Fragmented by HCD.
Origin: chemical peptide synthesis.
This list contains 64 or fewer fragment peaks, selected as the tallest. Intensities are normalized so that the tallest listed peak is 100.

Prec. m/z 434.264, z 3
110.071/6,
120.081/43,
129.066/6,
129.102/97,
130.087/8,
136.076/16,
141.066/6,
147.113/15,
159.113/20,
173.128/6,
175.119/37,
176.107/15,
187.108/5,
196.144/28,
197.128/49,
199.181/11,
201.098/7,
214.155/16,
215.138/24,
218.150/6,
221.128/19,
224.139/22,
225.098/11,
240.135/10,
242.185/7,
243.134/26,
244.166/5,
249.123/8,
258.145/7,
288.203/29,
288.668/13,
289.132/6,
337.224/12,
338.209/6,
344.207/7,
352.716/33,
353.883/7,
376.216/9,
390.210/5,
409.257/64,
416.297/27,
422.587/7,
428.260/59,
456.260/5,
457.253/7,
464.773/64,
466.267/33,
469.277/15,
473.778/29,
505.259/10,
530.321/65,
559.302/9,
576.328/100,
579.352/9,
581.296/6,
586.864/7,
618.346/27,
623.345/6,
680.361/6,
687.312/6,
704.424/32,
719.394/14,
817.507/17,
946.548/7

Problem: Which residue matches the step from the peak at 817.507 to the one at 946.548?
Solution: Difference 129.041, in line with glutamate (E) (residue mass 129.043).

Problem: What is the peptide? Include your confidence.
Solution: {"QLLELKC(+57.02)KIR": 0.99}

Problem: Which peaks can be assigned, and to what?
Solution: 175.119: y(1) | 288.203: y(2) | 416.297: y(3) | 576.328: y(4) | 288.668: y(4)^2 | 704.424: y(5) | 352.716: y(5)^2 | 817.507: y(6) | 409.257: y(6)^2 | 946.548: y(7) | 473.778: y(7)^2 | 530.321: y(8)^2 | 353.883: y(8)^3 | 586.864: y(9)^2 | 559.302: y(4)-NH3 | 464.773: y(7)-H2O^2 | 224.139: b(2)-H2O | 337.224: b(3)-H2O | 338.209: b(3)-NH3 | 466.267: b(4)-H2O | 579.352: b(5)-H2O | 214.155: a(2) | 428.260: precursor-H2O^3 | 215.138: int. LE-CO | 242.185: int. LK | 243.134: int. LE | 289.132: int. KC(+57.02)